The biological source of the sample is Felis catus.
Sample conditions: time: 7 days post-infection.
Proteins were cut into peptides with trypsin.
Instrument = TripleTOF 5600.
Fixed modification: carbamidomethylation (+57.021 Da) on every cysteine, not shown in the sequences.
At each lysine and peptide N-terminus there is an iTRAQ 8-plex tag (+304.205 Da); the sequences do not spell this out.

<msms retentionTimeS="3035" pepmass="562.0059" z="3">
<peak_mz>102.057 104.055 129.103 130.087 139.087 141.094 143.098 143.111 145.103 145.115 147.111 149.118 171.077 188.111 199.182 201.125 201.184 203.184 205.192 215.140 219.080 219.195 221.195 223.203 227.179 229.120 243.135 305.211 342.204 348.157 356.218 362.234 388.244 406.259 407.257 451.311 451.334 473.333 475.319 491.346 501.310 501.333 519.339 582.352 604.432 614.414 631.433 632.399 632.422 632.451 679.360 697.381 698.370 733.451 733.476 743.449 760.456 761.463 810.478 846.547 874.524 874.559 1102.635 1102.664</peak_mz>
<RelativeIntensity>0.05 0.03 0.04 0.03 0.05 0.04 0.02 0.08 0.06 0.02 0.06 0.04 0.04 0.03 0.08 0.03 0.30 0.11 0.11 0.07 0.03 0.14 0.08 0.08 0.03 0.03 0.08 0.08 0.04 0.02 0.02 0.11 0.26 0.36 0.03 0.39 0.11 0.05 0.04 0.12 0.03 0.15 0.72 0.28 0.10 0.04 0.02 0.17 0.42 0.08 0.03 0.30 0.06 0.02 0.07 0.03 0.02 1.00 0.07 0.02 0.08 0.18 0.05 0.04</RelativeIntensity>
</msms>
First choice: TLLELLDMK
P(correct): 99%
Modified residues: only the fixed ones
Formula: C62[13C]14H134N16[15N]2O21S
Monoisotopic mass: 1683.0102 Da
Precursor error: -8.5 ppm
Observed mass: 1682.996 Da
Stretches of unproven order: none
Fragment ions:
m/z 104.055: immonium M
m/z 305.211: whole tag
m/z 406.259: b1
m/z 451.311: y1
m/z 491.346: a2
m/z 501.333: b2-H2O
m/z 519.339: b2
m/z 582.352: y2
m/z 604.432: a3
m/z 614.414: b3-H2O
m/z 632.422: b3
m/z 679.360: y3-H2O
m/z 697.381: y3
m/z 743.449: b4-H2O
m/z 761.463: b4
m/z 810.478: y4
m/z 874.559: b5
m/z 1102.664: b7